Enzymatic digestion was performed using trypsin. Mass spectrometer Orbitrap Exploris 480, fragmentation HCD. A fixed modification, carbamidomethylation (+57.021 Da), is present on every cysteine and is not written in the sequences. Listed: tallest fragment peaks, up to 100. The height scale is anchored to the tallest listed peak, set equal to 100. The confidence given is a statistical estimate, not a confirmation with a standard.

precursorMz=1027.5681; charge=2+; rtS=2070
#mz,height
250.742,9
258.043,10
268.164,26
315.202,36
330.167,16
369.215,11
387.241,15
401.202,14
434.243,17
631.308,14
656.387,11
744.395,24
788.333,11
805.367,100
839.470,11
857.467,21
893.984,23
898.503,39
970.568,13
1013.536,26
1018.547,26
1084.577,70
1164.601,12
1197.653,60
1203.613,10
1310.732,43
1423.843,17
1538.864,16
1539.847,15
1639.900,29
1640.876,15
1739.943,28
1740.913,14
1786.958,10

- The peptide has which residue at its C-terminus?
  Lysine [K].

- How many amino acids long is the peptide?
  Length: 19 residues.

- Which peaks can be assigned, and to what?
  {"y3": 315.202, "y6": 656.387, "y8": 898.503, "y9": 1013.536, "y10": 1084.577, "y11": 1197.653, "y12": 1310.732, "y13": 1423.843, "y14": 1538.864, "y15": 1639.900, "y16": 1786.958, "y16^2": 893.984, "b3": 268.164, "b6": 631.308, "b7": 744.395, "b8": 857.467, "b9": 970.568, "b16": 1739.943, "y4-NH3": 369.215, "b8-H2O": 839.470, "precursor-H2O^2": 1018.547, "internal TDL": 330.167}

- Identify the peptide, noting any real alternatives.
  GPIFTDLLLADEINRAPAK
Assignment confidence: 0.99